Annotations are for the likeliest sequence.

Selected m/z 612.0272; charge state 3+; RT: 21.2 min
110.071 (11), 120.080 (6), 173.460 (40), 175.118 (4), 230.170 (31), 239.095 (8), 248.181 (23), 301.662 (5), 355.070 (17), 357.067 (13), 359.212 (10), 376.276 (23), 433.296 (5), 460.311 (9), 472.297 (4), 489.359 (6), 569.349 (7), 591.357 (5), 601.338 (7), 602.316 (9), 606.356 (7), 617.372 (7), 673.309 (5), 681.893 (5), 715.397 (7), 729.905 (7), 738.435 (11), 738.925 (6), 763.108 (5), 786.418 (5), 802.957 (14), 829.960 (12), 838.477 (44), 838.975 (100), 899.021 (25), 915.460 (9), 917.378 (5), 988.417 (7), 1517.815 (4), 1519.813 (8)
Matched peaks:
cleaved tag	230.170
y1	376.276
y8++	738.435
b1	359.212
y3++	460.311
b6	915.460
prec-NH3+++	606.356
b3	601.338
y6++	617.372
b8++	729.905
b5	786.418
y7++	681.893
b2	472.297
Best candidate: [+229.1629]-EIEANEWK[+229.1629]K[+229.1629], 0.99
Monoisotopic mass: 1833.0605 Da; Precursor mass error: -0.4 ppm; Explained intensity: 25%; Backbone bonds with an ion: 6 of 8; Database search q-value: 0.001; Protein match: Transforming acidic coiled-coil-containing protein 1 (TACC1, O75410); Protein positions: 618-626; Observed mass: 1833.060 Da

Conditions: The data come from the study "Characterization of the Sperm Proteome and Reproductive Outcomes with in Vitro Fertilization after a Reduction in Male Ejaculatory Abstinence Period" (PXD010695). Sample: Homo sapiens. The sample: material: sperm from semen; clinical group: normal. Protein digestion was performed with trypsin. Fragment spectra were generated by HCD and measured on Orbitrap Fusion.